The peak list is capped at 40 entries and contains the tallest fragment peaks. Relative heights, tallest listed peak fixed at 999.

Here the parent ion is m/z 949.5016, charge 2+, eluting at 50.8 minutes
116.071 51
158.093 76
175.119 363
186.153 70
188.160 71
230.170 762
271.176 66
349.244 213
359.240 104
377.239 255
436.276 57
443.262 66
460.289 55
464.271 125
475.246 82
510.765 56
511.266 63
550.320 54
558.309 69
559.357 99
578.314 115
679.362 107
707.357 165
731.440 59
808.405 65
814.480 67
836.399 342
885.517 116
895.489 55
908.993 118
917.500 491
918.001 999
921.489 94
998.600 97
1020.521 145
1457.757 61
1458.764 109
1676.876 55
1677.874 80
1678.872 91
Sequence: (+229.16)-FSNEEIAM(+15.99)ATVTALR (99%)
Modifications: a TMT 6/10/11-plex tag on the N-terminus and oxidation on M8 | Molecular formula: C79[13C]4H137N20[15N]O27S | Calculated monoisotopic mass: 1896.9818 Da | Error: +3.6 ppm | Explained intensity: 85% | Observed mass: 1896.989 Da
Peak assignments:
- 158.093: y1-NH3
- 175.119: y1
- 230.170: tag ion
- 271.176: y2-NH3
- 349.244: a1
- 359.240: y3
- 377.239: b1
- 436.276: a2
- 443.262: y4-NH3
- 460.289: y4
- 464.271: b2
- 550.320: a3
- 559.357: y5
- 578.314: b3
- 679.362: a4
- 707.357: b4
- 731.440: y7
- 808.405: a5
- 814.480: y8-CH4SO
- 836.399: b5
- 885.517: y9-CH4SO
- 917.500: parent-CH4SO^2
- 918.001: parent-CH4SO^2 iso1
- 998.600: y10-CH4SO
- 1020.521: b7
- 1457.757: y14-CH4SO
- 1458.764: y14-CH4SO iso1

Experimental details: The sample was prepared from Mus musculus. The sample: strain: C57BL/6 background; material: tibialis anterior muscle; health: mixed: healthy and Duchenne muscular dystrophy models; time: 80 weeks of age; multiplexed genotypes: wild type, mdx, mdx52 (3 mice each); fraction: IEF fraction 44. The protease here was trypsin. Mass spectrometer: Q Exactive. Fragmentation method: HCD.